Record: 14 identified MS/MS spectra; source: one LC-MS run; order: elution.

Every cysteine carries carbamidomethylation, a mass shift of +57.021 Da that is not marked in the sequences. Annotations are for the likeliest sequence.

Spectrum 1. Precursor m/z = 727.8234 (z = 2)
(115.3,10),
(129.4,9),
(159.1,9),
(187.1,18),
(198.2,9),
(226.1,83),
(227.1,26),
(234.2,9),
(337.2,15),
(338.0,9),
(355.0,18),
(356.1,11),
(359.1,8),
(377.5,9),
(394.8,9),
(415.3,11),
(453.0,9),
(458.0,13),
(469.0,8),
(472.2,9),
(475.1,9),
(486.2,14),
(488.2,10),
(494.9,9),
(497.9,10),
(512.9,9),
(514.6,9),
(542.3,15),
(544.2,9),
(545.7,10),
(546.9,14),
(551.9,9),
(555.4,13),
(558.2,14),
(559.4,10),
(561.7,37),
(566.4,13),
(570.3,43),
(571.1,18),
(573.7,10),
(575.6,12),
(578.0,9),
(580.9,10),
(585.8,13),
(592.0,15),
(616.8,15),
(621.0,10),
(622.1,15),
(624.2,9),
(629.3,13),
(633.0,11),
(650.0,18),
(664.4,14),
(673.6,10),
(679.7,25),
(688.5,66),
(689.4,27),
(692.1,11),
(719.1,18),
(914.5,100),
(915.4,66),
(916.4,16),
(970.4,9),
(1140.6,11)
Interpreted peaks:
y2: 234.2
y6: 688.5
y8: 914.5
y8++: 458.0
y10++: 570.3
b2: 187.1
a2: 159.1
prec-H2O++: 719.1
y6 isotope: 689.4
y8 isotope: 915.4
Shortlist:
  GEEPQPEPNQDSK	probable
Calculated mass: 1453.6321 Da; Precursor error: +0.1 ppm; Cleavages seen: 5 of 12; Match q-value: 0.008; Taxon: Methylorubrum extorquens; Neutral mass: 1453.632 Da

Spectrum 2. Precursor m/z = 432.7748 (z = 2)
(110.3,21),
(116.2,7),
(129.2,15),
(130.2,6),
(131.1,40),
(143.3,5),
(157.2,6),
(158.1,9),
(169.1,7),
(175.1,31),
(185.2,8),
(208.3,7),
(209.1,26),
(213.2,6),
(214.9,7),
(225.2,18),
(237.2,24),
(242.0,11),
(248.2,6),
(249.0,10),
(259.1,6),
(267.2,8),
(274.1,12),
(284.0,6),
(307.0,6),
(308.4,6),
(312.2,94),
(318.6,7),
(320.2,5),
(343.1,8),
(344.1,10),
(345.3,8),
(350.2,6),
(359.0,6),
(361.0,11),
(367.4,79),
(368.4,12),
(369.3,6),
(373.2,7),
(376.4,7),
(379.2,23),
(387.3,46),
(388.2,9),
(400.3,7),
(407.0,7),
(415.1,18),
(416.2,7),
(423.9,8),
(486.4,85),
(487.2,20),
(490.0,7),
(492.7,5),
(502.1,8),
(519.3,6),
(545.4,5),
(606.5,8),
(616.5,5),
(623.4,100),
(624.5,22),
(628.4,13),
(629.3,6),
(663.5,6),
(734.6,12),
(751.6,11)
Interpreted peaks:
y1: 175.1
y2: 274.1
y3: 387.3
y4: 486.4
y5: 623.4
y5++: 312.2
b2: 242.0
b3: 379.2
y1-H2O: 157.2
y1-NH3: 158.1
b2-NH3: 225.2
y3 isotope: 388.2
y4 isotope: 487.2
y5 isotope: 624.5
Shortlist:
  IQHVLVR	confident
Calculated mass: 863.5341 Da; Precursor error: +1.1 ppm; Cleavages seen: 5 of 6; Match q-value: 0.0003; Neutral mass: 863.535 Da

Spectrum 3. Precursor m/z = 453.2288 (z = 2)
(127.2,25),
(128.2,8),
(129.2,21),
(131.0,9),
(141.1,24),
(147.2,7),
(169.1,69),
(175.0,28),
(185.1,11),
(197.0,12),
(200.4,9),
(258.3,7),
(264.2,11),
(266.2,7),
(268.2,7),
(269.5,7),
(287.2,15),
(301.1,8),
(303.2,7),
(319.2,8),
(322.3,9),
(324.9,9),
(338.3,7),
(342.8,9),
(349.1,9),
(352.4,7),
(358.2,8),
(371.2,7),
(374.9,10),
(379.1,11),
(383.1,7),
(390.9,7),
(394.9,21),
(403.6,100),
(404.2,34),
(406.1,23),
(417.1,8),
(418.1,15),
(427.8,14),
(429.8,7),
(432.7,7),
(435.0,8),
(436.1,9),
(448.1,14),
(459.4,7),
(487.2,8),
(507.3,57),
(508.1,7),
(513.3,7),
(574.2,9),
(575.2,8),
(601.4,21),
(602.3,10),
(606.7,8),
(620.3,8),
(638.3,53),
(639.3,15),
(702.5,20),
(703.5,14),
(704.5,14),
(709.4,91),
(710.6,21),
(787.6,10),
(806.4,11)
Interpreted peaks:
y1: 175.0
y3: 319.2
y4: 406.1
y5: 507.3
y6: 638.3
y7: 709.4
y8: 806.4
y8++: 403.6
b2: 197.0
b3: 268.2
y3-H2O: 301.1
y6-H2O: 620.3
a2: 169.1
a4: 371.2
y5 isotope: 508.1
y6 isotope: 639.3
y7 isotope: 710.6
Shortlist:
  VPAMTSSGR	confident
Calculated mass: 904.4437 Da; Precursor error: -0.7 ppm; Cleavages seen: 7 of 8; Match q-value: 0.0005; Taxon: Methylorubrum extorquens; Neutral mass: 904.443 Da

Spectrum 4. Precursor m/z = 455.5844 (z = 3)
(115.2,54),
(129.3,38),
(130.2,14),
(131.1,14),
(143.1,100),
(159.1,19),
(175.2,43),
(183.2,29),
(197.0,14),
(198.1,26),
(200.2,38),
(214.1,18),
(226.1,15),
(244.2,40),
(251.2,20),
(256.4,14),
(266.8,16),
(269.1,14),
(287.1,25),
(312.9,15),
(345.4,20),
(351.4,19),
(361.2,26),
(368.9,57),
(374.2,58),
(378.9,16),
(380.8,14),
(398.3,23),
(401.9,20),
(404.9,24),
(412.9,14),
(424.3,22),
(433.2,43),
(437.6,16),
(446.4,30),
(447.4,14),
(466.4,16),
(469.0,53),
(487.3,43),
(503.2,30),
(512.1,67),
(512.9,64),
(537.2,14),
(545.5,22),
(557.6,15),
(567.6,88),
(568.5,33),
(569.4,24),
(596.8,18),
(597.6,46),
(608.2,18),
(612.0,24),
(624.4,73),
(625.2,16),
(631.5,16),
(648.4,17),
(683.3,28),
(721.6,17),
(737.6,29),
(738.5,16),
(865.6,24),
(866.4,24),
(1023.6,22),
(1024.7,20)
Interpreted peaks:
y1: 175.2
y3: 374.2
y4: 487.3
y4++: 244.2
y5: 624.4
y6: 737.6
y7++: 404.9
y8: 865.6
y8++: 433.2
y9++: 469.0
y10: 1023.6
y10++: 512.1
y12++: 612.0
b2: 143.1
b3: 214.1
a2: 115.2
y5++ or y9+++: 312.9
y5 isotope: 625.2
y6 isotope: 738.5
Shortlist:
  AAAQSAGALHLAQR	confident
Calculated mass: 1363.7320 Da; Precursor error: -0.5 ppm; Cleavages seen: 11 of 13; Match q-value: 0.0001; Neutral mass: 1363.731 Da

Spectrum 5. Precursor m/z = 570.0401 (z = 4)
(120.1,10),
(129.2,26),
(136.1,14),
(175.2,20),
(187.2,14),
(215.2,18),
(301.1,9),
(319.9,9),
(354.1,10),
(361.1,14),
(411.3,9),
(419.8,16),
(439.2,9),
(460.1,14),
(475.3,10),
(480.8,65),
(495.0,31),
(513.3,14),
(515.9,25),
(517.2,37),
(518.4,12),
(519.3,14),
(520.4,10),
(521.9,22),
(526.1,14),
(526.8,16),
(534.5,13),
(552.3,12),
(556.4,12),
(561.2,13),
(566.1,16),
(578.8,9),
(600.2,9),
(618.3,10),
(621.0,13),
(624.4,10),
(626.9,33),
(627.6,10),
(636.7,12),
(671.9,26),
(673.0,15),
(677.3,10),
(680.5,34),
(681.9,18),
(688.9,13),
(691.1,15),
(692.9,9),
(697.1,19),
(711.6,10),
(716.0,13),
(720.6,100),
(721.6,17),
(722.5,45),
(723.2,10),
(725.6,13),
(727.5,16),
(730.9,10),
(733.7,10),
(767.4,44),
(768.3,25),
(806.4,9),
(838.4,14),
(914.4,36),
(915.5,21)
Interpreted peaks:
y1: 175.2
y3: 361.1
y5: 517.2
y6: 680.5
y8: 914.4
y9++: 521.9
y10++: 578.8
y11++: 671.9
y12++: 720.6
y12+++: 480.8
y14++: 806.4
y16+++: 626.9
y19+++: 722.5
b2: 215.2
b8: 838.4
b8++: 419.8
b11++: 618.3
b5-H2O: 519.3
a2: 187.2
y7 or b7: 767.4
Imm-F: 120.1
Imm-Y: 136.1
y5 isotope: 518.4
y8 isotope: 915.5
Shortlist:
  LTGKHETAPWNKFSYGVADR	confident
Calculated mass: 2276.1338 Da; Precursor error: -1.1 ppm; Cleavages seen: 13 of 19; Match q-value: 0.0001; Neutral mass: 2276.131 Da

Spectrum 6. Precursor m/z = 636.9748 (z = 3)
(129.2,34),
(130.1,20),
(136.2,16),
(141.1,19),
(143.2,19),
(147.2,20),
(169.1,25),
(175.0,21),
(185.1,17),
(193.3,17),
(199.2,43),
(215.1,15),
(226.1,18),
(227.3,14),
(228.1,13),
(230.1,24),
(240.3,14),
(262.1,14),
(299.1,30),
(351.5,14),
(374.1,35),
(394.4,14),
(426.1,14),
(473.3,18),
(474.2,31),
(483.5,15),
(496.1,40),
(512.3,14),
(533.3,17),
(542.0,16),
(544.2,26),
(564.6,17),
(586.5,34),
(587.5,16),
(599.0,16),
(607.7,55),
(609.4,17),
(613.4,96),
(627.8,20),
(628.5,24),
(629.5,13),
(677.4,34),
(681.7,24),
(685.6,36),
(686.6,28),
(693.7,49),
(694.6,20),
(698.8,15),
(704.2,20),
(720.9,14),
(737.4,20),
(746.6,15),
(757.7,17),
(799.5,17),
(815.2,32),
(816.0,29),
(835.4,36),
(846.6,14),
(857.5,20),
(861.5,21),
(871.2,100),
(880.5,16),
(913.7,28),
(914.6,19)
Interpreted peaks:
y1: 175.0
y4: 496.1
y5: 609.4
y6: 737.4
y9++: 564.6
y11++: 677.4
y12++: 720.9
y14++: 835.4
y15++: 871.2
y16+++: 613.4
b2: 169.1
b11++: 586.5
b14++: 757.7
a2: 141.1
Imm-Y: 136.2
Shortlist:
  APANDSPQDFEKLTGYR	confident
Calculated mass: 1907.9014 Da; Precursor error: +0.6 ppm; Cleavages seen: 11 of 16; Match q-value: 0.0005; Taxon: Methylorubrum extorquens; Neutral mass: 1907.903 Da

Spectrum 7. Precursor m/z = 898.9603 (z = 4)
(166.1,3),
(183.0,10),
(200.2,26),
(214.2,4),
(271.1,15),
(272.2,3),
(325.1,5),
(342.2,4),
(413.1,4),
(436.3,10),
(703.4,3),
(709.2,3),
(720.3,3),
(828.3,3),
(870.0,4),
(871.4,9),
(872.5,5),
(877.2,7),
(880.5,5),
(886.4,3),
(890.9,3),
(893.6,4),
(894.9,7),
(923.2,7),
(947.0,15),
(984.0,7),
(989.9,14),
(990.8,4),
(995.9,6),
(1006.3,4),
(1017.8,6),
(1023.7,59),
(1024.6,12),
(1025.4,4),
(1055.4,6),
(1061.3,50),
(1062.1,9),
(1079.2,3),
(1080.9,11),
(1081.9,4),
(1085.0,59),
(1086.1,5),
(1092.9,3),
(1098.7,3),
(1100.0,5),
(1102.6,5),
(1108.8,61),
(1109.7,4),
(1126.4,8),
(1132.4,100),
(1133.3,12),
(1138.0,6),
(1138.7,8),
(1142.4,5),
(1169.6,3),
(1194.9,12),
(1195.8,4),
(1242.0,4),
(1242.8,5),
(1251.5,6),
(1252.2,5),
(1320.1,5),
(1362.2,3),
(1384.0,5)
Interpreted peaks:
y6: 703.4
y8: 871.4
y8++: 436.3
y21++: 1080.9
y23++: 1194.9
y27++: 1384.0
y31+++: 1061.3
y32+++: 1085.0
b2: 200.2
b3: 271.1
b4: 342.2
b5: 413.1
b2-NH3: 183.0
b4-NH3: 325.1
b21++ or y29+++: 989.9
y34-H2O+++ or y34-NH3+++: 1126.4
y8 isotope: 872.5
Shortlist:
  AQAAALTEAGAHILDIGGESTRPGHTPVPAAEEQAR	probable
Calculated mass: 3591.8030 Da; Precursor error: +2.5 ppm; Cleavages seen: 9 of 35; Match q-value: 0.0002; Neutral mass: 3591.812 Da

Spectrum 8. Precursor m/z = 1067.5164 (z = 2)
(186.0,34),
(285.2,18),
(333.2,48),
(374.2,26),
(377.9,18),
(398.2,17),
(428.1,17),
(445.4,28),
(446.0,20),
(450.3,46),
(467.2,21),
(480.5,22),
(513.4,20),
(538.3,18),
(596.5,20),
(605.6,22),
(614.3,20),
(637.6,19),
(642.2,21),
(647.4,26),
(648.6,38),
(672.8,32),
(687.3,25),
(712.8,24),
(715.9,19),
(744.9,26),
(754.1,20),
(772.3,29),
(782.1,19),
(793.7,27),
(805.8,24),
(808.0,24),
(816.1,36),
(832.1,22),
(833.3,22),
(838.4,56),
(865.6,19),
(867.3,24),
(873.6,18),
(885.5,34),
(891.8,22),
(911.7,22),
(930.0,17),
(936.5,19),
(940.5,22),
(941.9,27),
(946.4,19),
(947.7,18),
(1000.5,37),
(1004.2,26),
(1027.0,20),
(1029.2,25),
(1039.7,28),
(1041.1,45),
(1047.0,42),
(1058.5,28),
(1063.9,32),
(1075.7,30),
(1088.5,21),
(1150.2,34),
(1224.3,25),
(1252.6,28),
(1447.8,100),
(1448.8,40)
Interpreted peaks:
y3: 333.2
y6: 648.6
y9: 946.4
y10: 1075.7
y10++: 538.3
y13: 1447.8
b3: 374.2
b4: 445.4
b6: 687.3
b4-NH3: 428.1
y13 isotope: 1448.8
Shortlist:
  CVNALEPFQEGQITVDGTR	probable
Calculated mass: 2133.0161 Da; Precursor error: +1.0 ppm; Cleavages seen: 7 of 18; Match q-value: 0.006; Neutral mass: 2133.018 Da

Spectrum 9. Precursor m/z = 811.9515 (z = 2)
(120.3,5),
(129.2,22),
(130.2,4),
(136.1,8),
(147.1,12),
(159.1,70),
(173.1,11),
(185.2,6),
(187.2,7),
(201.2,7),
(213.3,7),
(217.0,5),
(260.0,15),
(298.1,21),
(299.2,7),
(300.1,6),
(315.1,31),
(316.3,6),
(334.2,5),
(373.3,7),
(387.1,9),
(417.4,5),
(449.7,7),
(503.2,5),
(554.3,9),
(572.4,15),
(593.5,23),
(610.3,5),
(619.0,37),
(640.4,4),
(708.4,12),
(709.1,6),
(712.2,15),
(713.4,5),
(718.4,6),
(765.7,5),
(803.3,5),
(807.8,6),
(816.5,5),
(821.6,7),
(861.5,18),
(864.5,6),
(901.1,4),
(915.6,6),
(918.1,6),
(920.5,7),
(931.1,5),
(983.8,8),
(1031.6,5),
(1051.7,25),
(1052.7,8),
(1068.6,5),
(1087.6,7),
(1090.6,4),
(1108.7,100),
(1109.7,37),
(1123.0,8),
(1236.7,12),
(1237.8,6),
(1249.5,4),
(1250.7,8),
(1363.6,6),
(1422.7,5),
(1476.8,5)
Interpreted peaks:
y1: 147.1
y3: 373.3
y5: 593.5
y6: 708.4
y9: 1051.7
y10: 1108.7
y11: 1236.7
y11++: 619.0
y12: 1422.7
y12++: 712.2
b2: 201.2
b3: 387.1
b5: 572.4
b7: 816.5
b8: 915.6
b10: 1087.6
b11: 1250.7
b12: 1363.6
b13: 1476.8
y1-H2O: 129.2
y10-H2O: 1090.6
b5-H2O: 554.3
a2: 173.1
Imm-Y: 136.1
Imm-W: 159.1
y9 isotope: 1052.7
y10 isotope: 1109.7
y11 isotope: 1237.8
Shortlist:
  SLWKGPFVDGYLLK	confident
Calculated mass: 1621.8868 Da; Precursor error: +1.0 ppm; Cleavages seen: 11 of 13; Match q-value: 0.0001; Taxon: Methylorubrum extorquens; Neutral mass: 1621.888 Da

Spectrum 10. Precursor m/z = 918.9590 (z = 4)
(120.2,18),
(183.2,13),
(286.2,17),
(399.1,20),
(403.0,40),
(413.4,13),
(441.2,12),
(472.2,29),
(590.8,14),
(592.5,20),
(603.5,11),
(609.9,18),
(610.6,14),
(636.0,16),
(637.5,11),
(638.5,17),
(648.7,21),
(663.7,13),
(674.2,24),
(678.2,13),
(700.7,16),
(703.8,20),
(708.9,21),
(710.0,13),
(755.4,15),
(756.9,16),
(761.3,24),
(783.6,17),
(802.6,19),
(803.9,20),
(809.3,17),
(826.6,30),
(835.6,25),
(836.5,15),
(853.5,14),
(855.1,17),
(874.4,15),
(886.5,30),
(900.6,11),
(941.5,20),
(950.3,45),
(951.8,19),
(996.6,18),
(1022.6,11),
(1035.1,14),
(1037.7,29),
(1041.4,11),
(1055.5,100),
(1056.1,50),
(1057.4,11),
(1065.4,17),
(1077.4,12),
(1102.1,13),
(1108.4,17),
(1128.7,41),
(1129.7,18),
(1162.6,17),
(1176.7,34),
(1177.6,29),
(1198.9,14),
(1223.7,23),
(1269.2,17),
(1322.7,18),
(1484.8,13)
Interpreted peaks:
y5: 638.5
y7: 826.6
y9: 996.6
y16++: 835.6
y20++: 1055.5
y20+++: 703.8
b8++: 413.4
b10: 1041.4
y18++ or y26+++: 950.3
b11 or y21++: 1128.7
Imm-F: 120.2
Shortlist:
  LRAVGLTNDTSCEFPITQADLGDAMGLSTVHINR	probable
Calculated mass: 3671.8036 Da; Precursor error: +0.9 ppm; Cleavages seen: 7 of 33; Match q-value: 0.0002; Taxon: Methylorubrum extorquens; Neutral mass: 3671.807 Da

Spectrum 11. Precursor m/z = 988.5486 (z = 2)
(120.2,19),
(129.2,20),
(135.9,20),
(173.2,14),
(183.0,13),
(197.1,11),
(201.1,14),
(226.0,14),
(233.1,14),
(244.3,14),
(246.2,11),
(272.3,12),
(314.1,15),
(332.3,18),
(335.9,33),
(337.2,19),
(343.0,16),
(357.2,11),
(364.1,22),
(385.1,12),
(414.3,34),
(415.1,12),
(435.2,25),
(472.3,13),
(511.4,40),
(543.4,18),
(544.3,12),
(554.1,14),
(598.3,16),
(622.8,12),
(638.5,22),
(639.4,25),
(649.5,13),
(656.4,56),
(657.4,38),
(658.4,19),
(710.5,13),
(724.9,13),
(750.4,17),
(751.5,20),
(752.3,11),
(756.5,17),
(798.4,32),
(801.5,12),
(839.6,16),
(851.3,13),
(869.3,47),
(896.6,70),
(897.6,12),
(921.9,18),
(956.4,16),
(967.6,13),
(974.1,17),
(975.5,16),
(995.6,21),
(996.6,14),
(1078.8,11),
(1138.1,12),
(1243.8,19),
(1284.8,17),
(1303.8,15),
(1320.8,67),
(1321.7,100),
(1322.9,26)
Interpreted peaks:
y4: 332.3
y7: 649.5
y8: 750.4
y13: 1320.8
b2: 201.1
b5: 543.4
b6: 656.4
y1-H2O: 129.2
y13-NH3: 1303.8
b6-H2O: 638.5
b6-NH3: 639.4
b8-NH3: 896.6
a2: 173.2
a3: 272.3
Imm-F: 120.2
b8-NH3 isotope: 897.6
Shortlist:
  SLVDKIPCTIVTGFLGAGK	probable
Calculated mass: 1975.0812 Da; Precursor error: +0.7 ppm; Cleavages seen: 6 of 18; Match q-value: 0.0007; Taxon: Methylorubrum extorquens; Neutral mass: 1975.083 Da

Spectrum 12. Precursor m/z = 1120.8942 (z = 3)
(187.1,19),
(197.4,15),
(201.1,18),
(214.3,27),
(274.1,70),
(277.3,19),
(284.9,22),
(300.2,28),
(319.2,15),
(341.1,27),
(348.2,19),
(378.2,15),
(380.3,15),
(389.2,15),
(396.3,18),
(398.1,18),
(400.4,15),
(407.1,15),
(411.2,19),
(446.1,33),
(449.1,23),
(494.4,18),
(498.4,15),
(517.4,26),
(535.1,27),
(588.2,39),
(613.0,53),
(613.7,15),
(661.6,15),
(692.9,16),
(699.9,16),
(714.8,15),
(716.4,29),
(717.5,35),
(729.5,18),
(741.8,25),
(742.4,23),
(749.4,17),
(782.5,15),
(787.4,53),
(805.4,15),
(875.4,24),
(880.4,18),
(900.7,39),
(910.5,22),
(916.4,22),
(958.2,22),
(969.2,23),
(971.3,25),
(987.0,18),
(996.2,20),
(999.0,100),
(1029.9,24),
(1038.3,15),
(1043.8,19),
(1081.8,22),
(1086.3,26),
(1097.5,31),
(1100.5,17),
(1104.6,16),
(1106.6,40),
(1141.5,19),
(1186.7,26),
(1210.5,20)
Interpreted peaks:
y2: 274.1
y3: 389.2
y4: 446.1
y5: 517.4
y6: 588.2
y7: 716.4
y8: 787.4
y9: 900.7
y12: 1186.7
y21++: 999.0
b2: 187.1
b3: 300.2
Shortlist:
  ADIYVYDAGVANIPDGASSPVVTGQLAQAAGDVR	probable
Calculated mass: 3359.6634 Da; Precursor error: -0.8 ppm; Cleavages seen: 12 of 33; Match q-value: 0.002; Taxon: Methylorubrum extorquens; Neutral mass: 3359.661 Da

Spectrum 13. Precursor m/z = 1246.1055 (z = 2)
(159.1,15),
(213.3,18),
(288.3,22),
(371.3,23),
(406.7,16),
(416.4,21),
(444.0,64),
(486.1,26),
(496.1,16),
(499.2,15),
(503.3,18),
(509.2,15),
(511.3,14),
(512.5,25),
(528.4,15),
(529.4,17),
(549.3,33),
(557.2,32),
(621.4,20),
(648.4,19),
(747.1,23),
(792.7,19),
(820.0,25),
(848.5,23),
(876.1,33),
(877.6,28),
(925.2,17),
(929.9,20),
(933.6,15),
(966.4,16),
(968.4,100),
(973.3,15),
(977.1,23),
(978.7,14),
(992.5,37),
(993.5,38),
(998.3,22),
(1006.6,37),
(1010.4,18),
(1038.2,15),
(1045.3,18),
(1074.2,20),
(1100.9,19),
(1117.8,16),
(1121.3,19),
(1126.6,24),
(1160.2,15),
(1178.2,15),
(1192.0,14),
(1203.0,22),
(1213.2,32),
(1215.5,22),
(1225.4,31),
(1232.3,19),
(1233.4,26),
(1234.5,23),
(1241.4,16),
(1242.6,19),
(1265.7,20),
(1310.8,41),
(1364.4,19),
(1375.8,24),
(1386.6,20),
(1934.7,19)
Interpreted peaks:
y2: 288.3
y4: 549.3
y7: 848.5
y12: 1375.8
y17++: 968.4
y19++: 1117.8
b4: 444.0
b5: 557.2
a5: 529.4
Imm-W: 159.1
Shortlist:
  AGEWIPNQYGGNENLDAINFLR	probable
Calculated mass: 2490.1928 Da; Precursor error: +1.5 ppm; Cleavages seen: 7 of 21; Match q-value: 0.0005; Taxon: Methylorubrum extorquens; Neutral mass: 2490.196 Da

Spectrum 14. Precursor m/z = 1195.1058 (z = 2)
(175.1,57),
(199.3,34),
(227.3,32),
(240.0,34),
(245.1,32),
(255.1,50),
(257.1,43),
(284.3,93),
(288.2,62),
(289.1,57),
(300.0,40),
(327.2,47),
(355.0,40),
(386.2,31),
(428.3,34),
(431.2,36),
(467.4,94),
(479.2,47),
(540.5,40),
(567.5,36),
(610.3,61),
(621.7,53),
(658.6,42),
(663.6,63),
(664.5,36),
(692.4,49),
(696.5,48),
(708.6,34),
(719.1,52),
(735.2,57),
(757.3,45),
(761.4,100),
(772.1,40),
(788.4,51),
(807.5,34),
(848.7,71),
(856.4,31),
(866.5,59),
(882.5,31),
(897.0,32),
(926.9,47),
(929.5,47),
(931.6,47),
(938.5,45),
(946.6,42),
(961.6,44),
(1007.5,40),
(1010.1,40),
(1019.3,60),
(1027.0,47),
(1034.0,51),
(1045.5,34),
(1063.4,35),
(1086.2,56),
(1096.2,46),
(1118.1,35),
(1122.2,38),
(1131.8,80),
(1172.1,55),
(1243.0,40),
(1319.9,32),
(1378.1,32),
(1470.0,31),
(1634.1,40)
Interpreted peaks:
y1: 175.1
y2: 288.2
b2: 227.3
b3: 284.3
b8: 708.6
a2: 199.3
Shortlist:
  LIGAPANALTGPDEAVYDFADIR	probable
Calculated mass: 2388.1961 Da; Precursor error: +0.4 ppm; Cleavages seen: 5 of 22; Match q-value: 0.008; Neutral mass: 2388.197 Da

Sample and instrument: Source organism: Methylorubrum extorquens PA1. Recorded for this sample: strain: PA1; material: bacterial cells. The protein sample was treated with trypsin for digestion. Fragmentation by HCD; spectra measured on Orbitrap Fusion. Fragment m/z values are accurate only to about 0.5.